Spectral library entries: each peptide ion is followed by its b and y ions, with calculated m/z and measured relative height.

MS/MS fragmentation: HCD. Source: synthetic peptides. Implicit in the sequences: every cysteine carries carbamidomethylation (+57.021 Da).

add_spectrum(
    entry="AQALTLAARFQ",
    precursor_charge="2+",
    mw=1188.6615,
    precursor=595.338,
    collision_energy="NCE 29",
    masses=[147.076,200.103,271.140,294.145,353.206,384.224,403.730,448.769,450.246,460.272,485.272,521.283,559.819,592.320,598.356,669.393,705.404,740.430,806.452,896.531,919.536,990.573,1043.600],
    heights=[10,93,100,10,1,12,1,1,15,1,9,34,1,61,3,1,47,1,83,7,34,59,3],
    label=["y1","b2","b3","y2","y6++","b4","y7++","b9++","y3","y8++","b5","y4","y10++","y5","b6","b7","y6","b8","y7","b9","y8","y9","b10"]
)

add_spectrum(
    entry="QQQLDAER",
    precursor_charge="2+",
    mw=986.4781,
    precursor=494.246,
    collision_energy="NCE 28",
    masses=[175.119,257.124,304.162,366.188,375.199,490.226,603.310,731.368],
    heights=[38,18,17,14,51,100,69,68],
    label=["y1","b2","y2","y6++","y3","y4","y5","y6"]
)

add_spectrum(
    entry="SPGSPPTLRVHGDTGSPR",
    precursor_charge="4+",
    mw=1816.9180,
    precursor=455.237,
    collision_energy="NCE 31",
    masses=[175.119,185.092,242.114,259.140,272.172,309.154,329.146,359.204,416.225,464.916,497.267,517.273,526.278,541.279,545.285,565.309,597.821,632.300,648.344,689.321,696.871,745.397,788.913,817.424],
    heights=[15,14,10,2,6,1,2,5,16,27,100,28,2,2,9,2,10,6,16,9,94,22,2,5],
    label=["y1","b2","b3","y5++","y2","y9+++","b4","y3","y4","y13+++","y14+++","y5","y15+++","y10++","y16+++","b11++","y11++","y6","y12++","y7","y13++","y14++","y15++","y16++"]
)